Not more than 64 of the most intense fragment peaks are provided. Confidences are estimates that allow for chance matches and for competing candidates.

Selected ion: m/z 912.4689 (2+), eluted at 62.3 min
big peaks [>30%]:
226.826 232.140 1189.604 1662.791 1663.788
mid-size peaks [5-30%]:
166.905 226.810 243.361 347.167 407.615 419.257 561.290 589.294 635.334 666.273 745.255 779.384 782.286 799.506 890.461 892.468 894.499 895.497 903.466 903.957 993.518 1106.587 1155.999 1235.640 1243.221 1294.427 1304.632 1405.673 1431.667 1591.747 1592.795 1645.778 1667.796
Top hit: (tmtpro)-NTDGSLTLELEDGR (confident, 99%)
Modifications: a TMTpro tag on the N-terminus
Elemental formula: C69[13C]7H127N19[15N]2O30
Mass error: -0.0 ppm
Matched intensity: 43%
Bond coverage: 9 of 13
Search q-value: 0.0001
Residues the ladder does not order: G4-S5, L8-E9, L10-E11, G13-R14
Fragment ions:
y2 232.140
y3 347.167
b1 419.257
y5 589.294
b3 635.334
b5 779.384
b6 892.468
p-H2O^2 903.466
p-NH3^2 903.957
b7 993.518
y11 1189.604
b9 1235.640
y12 1304.632
y13 1405.673
b12 1592.795

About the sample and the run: Protease for the digest: trypsin. These spectra were measured on Orbitrap Fusion Lumos.